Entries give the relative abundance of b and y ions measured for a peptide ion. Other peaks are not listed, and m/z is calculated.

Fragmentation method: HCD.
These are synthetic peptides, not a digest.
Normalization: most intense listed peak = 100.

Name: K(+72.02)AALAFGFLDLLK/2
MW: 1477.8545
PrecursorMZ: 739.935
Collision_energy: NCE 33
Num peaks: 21
147.113 7 y1
260.197 6 y2
272.160 38 b2
343.198 100 b3
373.281 8 y3
456.282 7 b4
488.308 11 y4
527.319 3 b5
601.392 6 y5
604.358 2 y11++
674.387 1 b6
731.409 2 b7
748.460 4 y6
805.482 23 y7
878.477 1 b8
952.550 31 y8
1023.587 40 y9
1106.588 1 b10
1136.671 19 y10
1207.708 32 y11
1278.746 10 y12

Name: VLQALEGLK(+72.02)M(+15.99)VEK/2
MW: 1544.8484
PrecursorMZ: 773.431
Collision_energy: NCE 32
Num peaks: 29
147.113 33 y1
213.160 65 b2
276.155 20 y2
341.218 88 b3
375.224 23 y3
412.255 63 b4
418.233 1 y6++
446.744 1 y7++
511.265 5 y8++
522.259 39 y4
525.340 11 b5
567.807 1 y9++
586.323 1 b10++
654.382 6 b6
700.379 4 b12++
711.404 7 b7
722.375 51 y5
723.897 1 y12++
824.488 4 b8
835.459 9 y6
892.481 100 y7
1021.523 74 y8
1024.604 4 b9
1134.608 45 y9
1171.639 1 b10
1205.645 38 y10
1270.708 5 b11
1333.703 15 y11
1446.787 1 y12

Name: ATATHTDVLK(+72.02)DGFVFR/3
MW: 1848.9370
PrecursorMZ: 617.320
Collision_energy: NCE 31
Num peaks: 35
173.092 13 b2
175.119 26 y1
284.666 1 y4++
322.187 18 y2
345.177 1 b4
349.659 3 b7++
370.690 1 y6++
399.193 2 b8++
421.256 23 y3
470.748 11 y7++
482.236 7 b5
527.290 4 y8++
555.793 1 b10++
568.324 16 y4
576.824 1 y9++
583.283 10 b6
613.307 2 b11++
625.346 66 y5
634.338 1 y10++
698.310 32 b7
740.373 100 y6
753.391 5 y12++
797.379 58 b8
803.915 3 y13++
839.433 7 y14++
889.957 1 y15++
910.463 34 b9
940.489 40 y7
1053.573 7 y8
1110.579 3 b10
1152.641 2 y9
1225.606 1 b11
1282.627 2 b12
1368.716 1 y11
1429.696 1 b13

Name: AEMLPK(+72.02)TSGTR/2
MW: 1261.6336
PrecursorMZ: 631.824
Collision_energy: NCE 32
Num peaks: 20
175.119 5 y1
201.087 52 b2
276.167 1 y2
332.127 35 b3
333.188 2 y3
361.196 1 y6++
409.722 43 y7++
420.220 3 y4
445.212 3 b4
466.264 7 y8++
521.268 8 y5
721.384 6 y6
742.380 1 b6
818.437 100 y7
843.428 1 b7
930.460 1 b8
931.521 12 y8
1062.561 8 y9
1088.529 1 b10
1191.604 1 y10

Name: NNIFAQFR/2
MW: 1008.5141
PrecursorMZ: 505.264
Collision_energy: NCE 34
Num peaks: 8
175.119 47 y1
229.093 48 b2
322.187 6 y2
342.177 11 b3
450.246 6 y3
521.283 40 y4
668.352 100 y5
781.436 34 y6

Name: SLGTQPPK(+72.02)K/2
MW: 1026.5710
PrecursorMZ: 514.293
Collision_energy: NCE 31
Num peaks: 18
147.113 13 y1
201.123 35 b2
258.145 11 b3
271.171 4 y4++
335.200 1 y5++
347.229 5 y2
359.193 4 b4
414.235 6 y7++
444.282 12 y3
470.777 1 y8++
487.251 5 b5
541.334 100 y4
584.304 1 b6
669.393 3 y5
681.357 1 b7
770.441 6 y6
827.462 57 y7
940.546 2 y8

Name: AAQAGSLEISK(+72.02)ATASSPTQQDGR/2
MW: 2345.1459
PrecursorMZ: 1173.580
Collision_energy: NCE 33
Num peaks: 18
175.119 30 y1
232.140 45 y2
271.140 21 b3
342.177 10 b4
347.167 11 y3
603.284 14 y5
728.357 18 b8
801.385 67 y7
841.441 18 b9
888.417 37 y8
975.449 42 y9
1046.486 37 y10
1147.534 69 y11
1218.571 76 y12
1418.687 22 y13
1505.719 100 y14
1618.803 36 y15
1747.846 25 y16

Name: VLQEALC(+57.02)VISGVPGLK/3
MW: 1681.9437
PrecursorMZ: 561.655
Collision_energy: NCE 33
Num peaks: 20
147.113 4 y1
207.639 1 y4++
213.160 7 b2
260.197 4 y2
317.218 4 y3
329.200 1 y7++
341.218 3 b3
385.742 1 y8++
414.271 100 y4
470.261 4 b4
513.340 3 y5
541.298 15 b5
570.361 20 y6
654.382 14 b6
657.393 72 y7
770.477 28 y8
814.413 12 b7
869.545 7 y9
913.481 4 b8
1029.576 2 y10

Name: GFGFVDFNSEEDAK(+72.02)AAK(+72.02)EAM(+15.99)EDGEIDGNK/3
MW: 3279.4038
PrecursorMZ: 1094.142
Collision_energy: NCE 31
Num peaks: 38
147.113 18 y1
205.097 12 b2
261.156 13 y2
262.119 36 b3
318.177 54 y3
338.169 3 y6++
409.187 21 b4
433.204 100 y4
508.255 11 b5
546.288 36 y5
562.232 14 y10++
623.282 5 b6
675.331 10 y6
732.352 66 y7
762.330 9 y13++
770.351 10 b7
797.849 6 y14++
808.349 7 b14++
833.367 3 y15++
843.868 2 b15++
847.379 39 y8
879.386 5 b16++
884.394 13 b8
971.426 2 b9
976.422 47 y9
1100.468 6 b10
1123.457 56 y10
1155.500 1 y20++
1194.494 31 y11
1323.537 39 y12
1344.538 13 b12
1415.575 10 b13
1436.619 2 y25++
1523.653 19 y13
1594.690 15 y14
1665.727 4 y15
1757.765 2 b16
1865.843 3 y16

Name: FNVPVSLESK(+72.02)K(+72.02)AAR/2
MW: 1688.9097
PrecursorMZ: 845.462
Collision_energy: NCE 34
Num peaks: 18
175.119 11 y1
246.156 2 y2
262.119 68 b2
317.193 4 y3
361.187 4 b3
458.240 3 b4
517.309 6 y4
616.846 1 y10++
665.372 10 y11++
714.906 2 y12++
717.425 3 y5
804.457 17 y6
933.500 18 y7
1046.584 13 y8
1133.616 46 y9
1232.684 13 y10
1329.737 100 y11
1428.806 3 y12

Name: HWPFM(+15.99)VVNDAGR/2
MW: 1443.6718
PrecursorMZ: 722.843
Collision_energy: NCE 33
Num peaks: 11
175.119 27 y1
303.178 27 y3
324.146 100 b2
532.247 4 y5
561.274 9 y10++
631.316 8 y6
654.314 7 y11++
730.384 9 y7
877.420 8 y8
1024.488 5 y9
1121.541 72 y10